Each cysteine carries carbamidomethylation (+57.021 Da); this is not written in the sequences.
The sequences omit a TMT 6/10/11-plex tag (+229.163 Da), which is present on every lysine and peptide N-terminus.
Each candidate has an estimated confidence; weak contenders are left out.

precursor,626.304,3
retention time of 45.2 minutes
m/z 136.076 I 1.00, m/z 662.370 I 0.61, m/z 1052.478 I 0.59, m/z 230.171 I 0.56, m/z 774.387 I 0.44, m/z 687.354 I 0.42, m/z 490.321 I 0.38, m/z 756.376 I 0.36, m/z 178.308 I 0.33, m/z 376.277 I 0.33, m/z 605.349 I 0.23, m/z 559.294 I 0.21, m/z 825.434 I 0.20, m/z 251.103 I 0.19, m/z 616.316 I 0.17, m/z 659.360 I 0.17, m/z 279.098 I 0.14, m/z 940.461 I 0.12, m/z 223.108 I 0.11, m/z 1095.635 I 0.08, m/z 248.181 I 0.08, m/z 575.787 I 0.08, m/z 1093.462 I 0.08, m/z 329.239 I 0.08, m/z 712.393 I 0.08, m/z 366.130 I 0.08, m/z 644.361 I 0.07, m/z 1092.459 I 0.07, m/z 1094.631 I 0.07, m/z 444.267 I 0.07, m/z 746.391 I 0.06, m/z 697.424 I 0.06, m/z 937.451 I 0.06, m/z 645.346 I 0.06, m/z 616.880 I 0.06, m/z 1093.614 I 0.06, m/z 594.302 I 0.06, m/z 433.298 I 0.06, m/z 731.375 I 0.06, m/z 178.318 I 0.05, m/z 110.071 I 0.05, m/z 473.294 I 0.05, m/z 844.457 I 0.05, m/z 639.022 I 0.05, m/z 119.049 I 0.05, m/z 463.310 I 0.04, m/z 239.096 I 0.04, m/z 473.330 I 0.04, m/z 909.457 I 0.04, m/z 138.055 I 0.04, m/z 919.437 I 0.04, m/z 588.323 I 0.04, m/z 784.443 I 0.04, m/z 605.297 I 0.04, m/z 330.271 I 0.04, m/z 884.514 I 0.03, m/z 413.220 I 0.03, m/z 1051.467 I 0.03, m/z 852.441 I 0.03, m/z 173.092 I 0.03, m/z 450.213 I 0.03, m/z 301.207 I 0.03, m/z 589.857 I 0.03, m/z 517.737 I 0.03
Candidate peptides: {"VDN(+0.98)GASYDYGDNK": "99%"}
Formula: C75[13C]8H123N17[15N]2O30
Calculated monoisotopic mass: 1875.8892 Da
Intensity explained: 77%
Backbone bonds with an ion: 12 of 12
Assignments: y1 at 376.277, y2 at 490.321, y3 at 605.349, y4 at 662.370, y5 at 825.434, y5++ at 413.220, y6 at 940.461, b1 at 329.239, b2 at 444.267, b3 at 559.294, b4 at 616.316, b5 at 687.354, b6 at 774.387, b7 at 937.451, b8 at 1052.478, y2-NH3 at 473.294, y3-NH3 at 588.323, y4-H2O at 644.361, y4-NH3 at 645.346, b6-H2O at 756.376, b7-H2O at 919.437, a5 at 659.360, a6 at 746.391, a7 at 909.457, int SY-CO at 223.108, int SY at 251.103, int YD at 279.098, int SYD at 366.130, imm. Y at 136.076, cleaved tag at 230.171

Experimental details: The specimen is from Arabidopsis thaliana. Recorded for this sample: strain: Col-4; material: seedlings; genotype: wild type; medium: half-strength Murashige and Skoog, 1% sucrose, agar; fraction: 5. Digested with trypsin. Instrument: Orbitrap Fusion Lumos, HCD.